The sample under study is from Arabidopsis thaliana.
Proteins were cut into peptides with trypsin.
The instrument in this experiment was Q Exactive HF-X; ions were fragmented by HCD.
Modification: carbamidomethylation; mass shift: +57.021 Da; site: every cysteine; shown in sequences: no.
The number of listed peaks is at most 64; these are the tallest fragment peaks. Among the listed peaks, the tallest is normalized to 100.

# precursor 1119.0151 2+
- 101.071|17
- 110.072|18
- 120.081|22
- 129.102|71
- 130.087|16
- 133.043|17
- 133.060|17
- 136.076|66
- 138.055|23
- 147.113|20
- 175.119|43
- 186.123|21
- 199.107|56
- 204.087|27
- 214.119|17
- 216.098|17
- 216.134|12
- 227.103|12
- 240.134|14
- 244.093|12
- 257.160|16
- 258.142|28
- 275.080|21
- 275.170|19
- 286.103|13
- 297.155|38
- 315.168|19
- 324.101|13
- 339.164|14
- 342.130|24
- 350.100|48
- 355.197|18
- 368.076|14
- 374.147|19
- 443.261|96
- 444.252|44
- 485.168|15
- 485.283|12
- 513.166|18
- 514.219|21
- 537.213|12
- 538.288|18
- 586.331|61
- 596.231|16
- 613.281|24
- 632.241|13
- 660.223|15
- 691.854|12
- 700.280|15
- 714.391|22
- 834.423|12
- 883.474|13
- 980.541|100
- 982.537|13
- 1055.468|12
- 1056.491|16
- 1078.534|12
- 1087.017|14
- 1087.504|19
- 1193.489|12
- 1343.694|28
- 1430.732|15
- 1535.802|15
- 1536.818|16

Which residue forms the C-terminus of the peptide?
Lysine [K].

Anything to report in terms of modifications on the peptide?
Yes, as follows: oxidation on M3.

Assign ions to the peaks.
y1 +K: 147.113
y2 +Q: 275.170
y4 +PA: 443.261
y8: 883.474
y9 +P: 980.541
y12 +PEH: 1343.694
y13 +S: 1430.732
b3 +SDM[Oxidation]: 350.100
b4 +Y: 513.166
b5 +F: 660.223
y1-H2O: 129.102
y1-NH3: 130.087
y2-H2O: 257.160
y2-NH3: 258.142
b3-CH4SO: 286.103
b5-CH4SO: 596.231
b10-CH4SO: 1193.489
a4: 485.168
a5: 632.241
parent-CH4SO^2: 1087.017
internal PAQ: 297.155
internal PPLTE: 538.288
Q immonium: 101.071
H immonium: 110.072
F immonium: 120.081
Y immonium: 136.076

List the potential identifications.
SDM[Oxidation]YFFSPEHPPLTEPAQK (prob. 0.99)

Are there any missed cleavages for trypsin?
No missed sites.

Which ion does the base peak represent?
m/z 980.541 is identified as y9, representing the last 9 residues (PPLTEPAQK), charge 1+.

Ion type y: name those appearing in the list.
y1, y2, y4, y8, y9, y12 and y13.